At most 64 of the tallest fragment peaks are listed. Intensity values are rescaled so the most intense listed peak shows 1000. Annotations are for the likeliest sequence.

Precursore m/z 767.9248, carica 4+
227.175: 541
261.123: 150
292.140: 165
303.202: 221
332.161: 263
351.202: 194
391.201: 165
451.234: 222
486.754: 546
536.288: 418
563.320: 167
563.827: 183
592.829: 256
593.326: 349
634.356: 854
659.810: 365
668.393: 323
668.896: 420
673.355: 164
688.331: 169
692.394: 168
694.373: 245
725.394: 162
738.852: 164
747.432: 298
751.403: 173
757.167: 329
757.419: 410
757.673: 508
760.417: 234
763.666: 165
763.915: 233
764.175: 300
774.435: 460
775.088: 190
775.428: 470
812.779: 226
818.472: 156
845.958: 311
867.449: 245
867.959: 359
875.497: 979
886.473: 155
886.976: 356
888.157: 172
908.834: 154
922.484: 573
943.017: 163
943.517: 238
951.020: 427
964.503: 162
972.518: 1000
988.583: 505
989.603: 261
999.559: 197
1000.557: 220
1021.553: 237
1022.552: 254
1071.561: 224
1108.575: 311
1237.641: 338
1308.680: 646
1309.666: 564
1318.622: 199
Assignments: 303.202 y3 +VGK, 634.356 y6 +PYA, 747.432 y7 +L, 818.472 y8 +A, 875.497 y9 +G, 988.583 y10 +L, 563.320 y11++ +H, 668.393 y13++ +PL, 774.435 y15++ +PD, 886.473 y17++ +SH, 943.017 y18++ +L, 999.559 y19++ +L, 673.355 b5, 451.234 b7++ +ID, 486.754 b8++ +A, 1071.561 b9 +V, 536.288 b9++, 592.829 b10++ +L, 867.449 b15++, 694.373 b18+++ +PLH, 292.140 b2-NH3, 763.666 parent-NH3++++, 227.175 int LL, 261.123 int PY, 332.161 int PYA, 563.827 y11++ isotope, 593.326 b10++ isotope, 668.896 y13++ isotope, 763.915 parent-NH3++++ isotope, 943.517 y18++ isotope
Interpretation: (+43.01)-KHVHQIDAVLLSHPDPLHLGALPYAVGK (99%)
Mods: carbamylation on the N-terminus; Elemental formula: C141H222N40O37; Taxon: Homo sapiens; Measured neutral mass: 3067.670 Da

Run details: Organism of origin: Homo sapiens. Experimental condition: strain: LoVo. The proteins had been digested by trypsin. Fragmented using HCD.